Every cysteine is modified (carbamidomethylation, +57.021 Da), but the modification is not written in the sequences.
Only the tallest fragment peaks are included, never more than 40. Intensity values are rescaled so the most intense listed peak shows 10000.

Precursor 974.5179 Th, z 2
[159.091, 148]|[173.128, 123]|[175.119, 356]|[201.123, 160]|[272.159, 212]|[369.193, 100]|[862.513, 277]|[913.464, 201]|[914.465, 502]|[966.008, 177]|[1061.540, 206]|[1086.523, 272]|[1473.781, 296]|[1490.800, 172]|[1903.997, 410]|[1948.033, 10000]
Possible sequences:
#1 VTWAPPPSIDLTNFLVR and a sodium ion in place of a proton (+21.982 Da), position not fixed by the fragments, 40%
Observed mass: 1947.021 Da
Labelled peaks:
imm. W	159.09
a2	173.13
y1	175.12
b2	201.12
b3-H2O	369.19
y7	862.51
precursor-NH3++	966.01
b10	1086.52
y13-NH3	1473.78
y13	1490.80
precursor	1948.03

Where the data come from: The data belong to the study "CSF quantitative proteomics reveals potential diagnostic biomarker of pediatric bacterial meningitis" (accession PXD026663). The sample was taken from Homo sapiens. Sample conditions: material: cerebrospinal fluid. The peptides come from proteins digested with trypsin. Data acquired on Q Exactive. Where isotope peaks gave a fragment's charge, it was converted to its singly charged m/z.